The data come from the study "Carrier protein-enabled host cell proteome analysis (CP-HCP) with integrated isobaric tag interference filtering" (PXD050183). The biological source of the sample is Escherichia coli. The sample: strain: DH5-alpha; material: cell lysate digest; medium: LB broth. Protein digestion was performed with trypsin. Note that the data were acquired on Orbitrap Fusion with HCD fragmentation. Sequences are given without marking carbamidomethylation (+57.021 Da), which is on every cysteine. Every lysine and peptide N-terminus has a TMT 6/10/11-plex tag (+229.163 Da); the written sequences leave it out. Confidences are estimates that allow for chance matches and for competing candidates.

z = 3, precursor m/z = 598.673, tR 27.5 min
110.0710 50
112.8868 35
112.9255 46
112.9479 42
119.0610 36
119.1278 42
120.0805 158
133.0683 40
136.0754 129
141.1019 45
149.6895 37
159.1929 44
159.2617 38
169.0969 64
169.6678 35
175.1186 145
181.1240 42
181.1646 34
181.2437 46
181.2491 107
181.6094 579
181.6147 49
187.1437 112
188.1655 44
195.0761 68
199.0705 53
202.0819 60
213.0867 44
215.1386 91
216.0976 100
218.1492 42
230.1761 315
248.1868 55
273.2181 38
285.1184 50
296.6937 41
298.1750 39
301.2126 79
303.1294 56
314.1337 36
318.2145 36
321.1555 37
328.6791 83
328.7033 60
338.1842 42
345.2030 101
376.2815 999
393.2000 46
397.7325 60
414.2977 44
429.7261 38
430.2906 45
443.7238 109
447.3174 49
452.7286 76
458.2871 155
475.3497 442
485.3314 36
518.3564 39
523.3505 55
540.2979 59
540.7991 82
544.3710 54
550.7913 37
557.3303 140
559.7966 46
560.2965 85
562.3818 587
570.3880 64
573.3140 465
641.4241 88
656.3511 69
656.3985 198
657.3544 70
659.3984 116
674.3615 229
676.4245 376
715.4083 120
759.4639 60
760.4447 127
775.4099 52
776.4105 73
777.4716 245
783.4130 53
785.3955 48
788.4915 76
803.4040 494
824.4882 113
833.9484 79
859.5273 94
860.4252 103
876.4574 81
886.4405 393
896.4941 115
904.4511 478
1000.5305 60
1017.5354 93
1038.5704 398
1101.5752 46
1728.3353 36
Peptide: DIDTETLTNSVK (confidence 99%)
Chemical formula: C71[13C]8H134N16[15N]2O28; Calculated monoisotopic mass: 1792.9824 Da; Bonds covered: 11 of 11; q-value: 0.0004; From protein: Putative lipopolysaccharide heptosyltransferase 4 (waaU, P27242); Protein positions: 338-349; Precursor neutral mass: 1792.997 Da
Assignments: 216.0976 internal-TN | 345.2030 b1 | 376.2815 y1 | 430.2906 a2 | 458.2871 b2 | 475.3497 y2 | 544.3710 y3-H2O | 562.3818 y3 | 573.3140 b3 | 656.3511 b4-H2O | 659.3984 y4-NH3 | 674.3615 b4 | 676.4245 y4 | 759.4639 y5-H2O | 760.4447 y5-NH3 | 775.4099 a5 | 777.4716 y5 | 785.3955 b5-H2O | 803.4040 b5 | 876.4574 a6 | 886.4405 b6-H2O | 904.4511 b6 | 1017.5354 b7